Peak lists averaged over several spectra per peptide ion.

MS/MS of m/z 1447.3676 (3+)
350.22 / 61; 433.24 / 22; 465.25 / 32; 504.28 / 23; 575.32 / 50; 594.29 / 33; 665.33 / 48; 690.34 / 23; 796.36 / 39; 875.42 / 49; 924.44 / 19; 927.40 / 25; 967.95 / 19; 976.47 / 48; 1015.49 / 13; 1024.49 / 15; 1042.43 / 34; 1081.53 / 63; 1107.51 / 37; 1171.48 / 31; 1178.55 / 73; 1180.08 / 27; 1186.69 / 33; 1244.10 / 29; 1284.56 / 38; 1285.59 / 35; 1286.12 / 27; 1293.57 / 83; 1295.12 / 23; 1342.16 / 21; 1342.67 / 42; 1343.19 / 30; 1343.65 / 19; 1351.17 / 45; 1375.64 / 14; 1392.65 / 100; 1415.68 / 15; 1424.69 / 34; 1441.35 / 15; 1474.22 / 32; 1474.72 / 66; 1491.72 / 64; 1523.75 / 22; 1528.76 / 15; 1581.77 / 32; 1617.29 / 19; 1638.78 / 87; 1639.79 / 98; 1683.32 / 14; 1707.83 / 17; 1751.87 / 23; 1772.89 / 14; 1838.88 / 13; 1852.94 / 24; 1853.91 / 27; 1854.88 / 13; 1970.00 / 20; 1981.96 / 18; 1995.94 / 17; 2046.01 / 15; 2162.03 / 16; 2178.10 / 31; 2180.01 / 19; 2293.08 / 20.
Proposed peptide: LHVDEAMMDEIKQVHASIN[Deamidated]PVETLFVVDAMTGQDAANTAK (99%)
Mods: deamidation on N19
Molecular formula: C186H299N49O64S3
Protein match: Signal recognition particle protein (ffh, P0AGD7)
Taxon: Escherichia coli
Labelled peaks: 350.22 -> b3, 433.24 -> y4, 465.25 -> b4, 504.28 -> y5, 575.32 -> y6, 594.29 -> b5, 665.33 -> b6, 690.34 -> y7, 796.36 -> b7, 875.42 -> y9, 924.44 -> b16 2+, 927.40 -> b8, 967.95 -> b17 2+, 976.47 -> y10, 1015.49 -> b18-H2O 2+, 1024.49 -> b18 2+, 1042.43 -> b9, 1107.51 -> y11, 1171.48 -> b10, 1178.55 -> y12, 1180.08 -> b21 2+, 1284.56 -> b11, 1286.12 -> b23-H2O 2+, 1293.57 -> y13, 1295.12 -> b23 2+, 1342.16 -> y26-H2O 2+, 1342.67 -> b24-H2O 2+, 1343.19 -> b24-H2O 2+ isotope, 1351.17 -> y26 2+, 1375.64 -> y14-NH3, 1392.65 -> y14, 1441.35 -> parent-H2O 3+, 1474.72 -> b26 2+, 1491.72 -> y15, 1528.76 -> y29 2+, 1581.77 -> b28 2+, 1617.29 -> b29 2+, 1638.78 -> y16, 1639.79 -> b14, 1751.87 -> y17, 1772.89 -> y33 2+, 1852.94 -> y18, 1853.91 -> y18 isotope, 1981.96 -> y19, 1995.94 -> y37 2+, 2178.10 -> y21, 2293.08 -> y22

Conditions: organism=Escherichia coli. The peptide ions were fragmented by HCD.